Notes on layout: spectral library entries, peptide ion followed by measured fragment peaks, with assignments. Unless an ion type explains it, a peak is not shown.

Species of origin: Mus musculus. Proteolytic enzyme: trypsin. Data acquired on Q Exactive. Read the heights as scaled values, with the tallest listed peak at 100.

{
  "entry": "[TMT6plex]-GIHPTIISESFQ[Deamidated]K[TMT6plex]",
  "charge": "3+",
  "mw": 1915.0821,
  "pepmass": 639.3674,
  "peakList": [[110.072,18,"Imm-H"],[120.081,11,"Imm-F"],[181.097,15,"int. PT-H2O"],[199.108,7,"int. PT"],[230.170,40,"cleaved tag"],[269.172,10,"b3++"],[359.216,100,"b5-H2O++"],[368.221,49,"b5++"],[372.281,8,"a2"],[376.276,46,"y1"],[400.277,24,"b2"],[415.758,49,"b6-H2O++"],[424.763,17,"b6++"],[481.306,13,"b7++"],[505.319,32,"y2"],[509.340,16,"a3"],[515.817,15,"b8-H2O++"],[537.335,74,"b3"],[580.335,7,"b9-H2O++"],[623.849,7,"b10-H2O++"],[624.355,8,"b10-H2O++ isotope"],[633.368,7,"prec-H2O+++"],[652.388,25,"y3"],[739.419,39,"y4"],[848.523,9,"b6"],[868.462,17,"y5"],[955.493,46,"y6"],[1068.577,21,"y7"],[1181.658,6,"y8"]]
}
P(correct): 0.99

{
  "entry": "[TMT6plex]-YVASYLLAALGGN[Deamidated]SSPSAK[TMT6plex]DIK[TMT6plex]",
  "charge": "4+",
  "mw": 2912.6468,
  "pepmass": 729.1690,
  "peakList": [[136.076,20,"Imm-Y"],[157.133,3,"int. LA-CO"],[185.129,4,"int. LA"],[230.170,16,"cleaved tag"],[376.275,12,"y1"],[489.359,18,"y2"],[563.340,4,"b3"],[604.386,4,"y3"],[608.889,19,"y7++"],[632.359,11,"b4-H2O"],[650.373,14,"b4"],[652.401,18,"y8++"],[695.921,60,"y9++"],[753.432,11,"y10++"],[753.936,12,"y10++ isotope"],[781.944,40,"y11++"],[810.454,100,"y12++"],[813.434,56,"b5"],[866.999,24,"y13++"],[902.512,13,"y14++"],[926.520,52,"b6"]]
}
P(correct): 0.99